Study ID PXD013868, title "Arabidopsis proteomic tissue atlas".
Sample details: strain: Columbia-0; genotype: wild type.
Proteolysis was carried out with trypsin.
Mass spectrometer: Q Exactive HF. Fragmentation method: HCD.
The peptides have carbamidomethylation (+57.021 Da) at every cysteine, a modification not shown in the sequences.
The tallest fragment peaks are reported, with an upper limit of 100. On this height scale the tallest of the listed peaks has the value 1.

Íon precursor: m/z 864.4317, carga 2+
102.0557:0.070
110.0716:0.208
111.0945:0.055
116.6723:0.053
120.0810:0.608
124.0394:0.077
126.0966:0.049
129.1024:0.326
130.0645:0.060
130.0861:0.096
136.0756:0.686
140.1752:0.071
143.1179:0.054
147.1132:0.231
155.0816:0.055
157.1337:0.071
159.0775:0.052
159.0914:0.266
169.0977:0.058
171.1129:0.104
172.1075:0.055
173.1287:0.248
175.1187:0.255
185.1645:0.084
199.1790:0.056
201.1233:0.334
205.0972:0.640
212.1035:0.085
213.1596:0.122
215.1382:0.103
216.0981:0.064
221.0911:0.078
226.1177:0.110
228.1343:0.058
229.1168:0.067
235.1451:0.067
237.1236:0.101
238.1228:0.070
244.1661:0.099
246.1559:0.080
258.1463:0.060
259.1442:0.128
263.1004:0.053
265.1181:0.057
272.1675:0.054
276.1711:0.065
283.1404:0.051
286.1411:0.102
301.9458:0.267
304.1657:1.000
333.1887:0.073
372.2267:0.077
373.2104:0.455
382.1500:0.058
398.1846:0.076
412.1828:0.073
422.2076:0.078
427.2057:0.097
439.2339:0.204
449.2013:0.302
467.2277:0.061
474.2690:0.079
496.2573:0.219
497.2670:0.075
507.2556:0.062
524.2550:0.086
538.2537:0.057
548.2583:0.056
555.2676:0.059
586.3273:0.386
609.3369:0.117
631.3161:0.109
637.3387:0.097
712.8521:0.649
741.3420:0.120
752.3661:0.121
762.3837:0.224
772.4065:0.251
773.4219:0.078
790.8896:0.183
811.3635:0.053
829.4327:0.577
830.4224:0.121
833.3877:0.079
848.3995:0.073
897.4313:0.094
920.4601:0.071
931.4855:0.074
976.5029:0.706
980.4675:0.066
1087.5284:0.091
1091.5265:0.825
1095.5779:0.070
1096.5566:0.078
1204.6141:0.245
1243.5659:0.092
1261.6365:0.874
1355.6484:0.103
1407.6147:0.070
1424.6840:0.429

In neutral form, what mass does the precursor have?
A neutral mass of 1726.849 Da follows from (m/z − 1.00728) × 2.

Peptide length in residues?
Length: 15 residues.

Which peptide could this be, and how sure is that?
FGVYGLDFGWGRPEK
Estimated confidence: 99%

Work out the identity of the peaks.
147.1132 (y1), 373.2104 (y3), 586.3273 (y5), 772.4065 (y6), 829.4327 (y7), 976.5029 (y8), 1091.5265 (y9), 1204.6141 (y10), 1261.6365 (y11), 631.3161 (y11²⁺), 1424.6840 (y12), 712.8521 (y12²⁺), 762.3837 (y13²⁺), 790.8896 (y14²⁺), 205.0972 (b2), 304.1657 (b3), 467.2277 (b4), 524.2550 (b5), 637.3387 (b6), 752.3661 (b7), 1355.6484 (b12), 129.1024 (y1-H2O), 130.0861 (y1-NH3), 258.1463 (y2-H2O), 276.1711 (a3), 439.2339 (a4), 496.2573 (a5), 609.3369 (a6), 143.1179 (internal GL-CO), 171.1129 (internal GL), 201.1233 (internal LD-CO), 221.0911 (internal YG), 229.1168 (internal LD), 263.1004 (internal DF), 286.1411 (internal GLD), 449.2013 (internal YGLD), 102.0557 (immonium E), 120.0810 (immonium F), 136.0756 (immonium Y), 159.0914 (immonium W)

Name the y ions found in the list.
y1, y3, y5, y6, y7, y8, y9, y10, y11, y12, y13 and y14.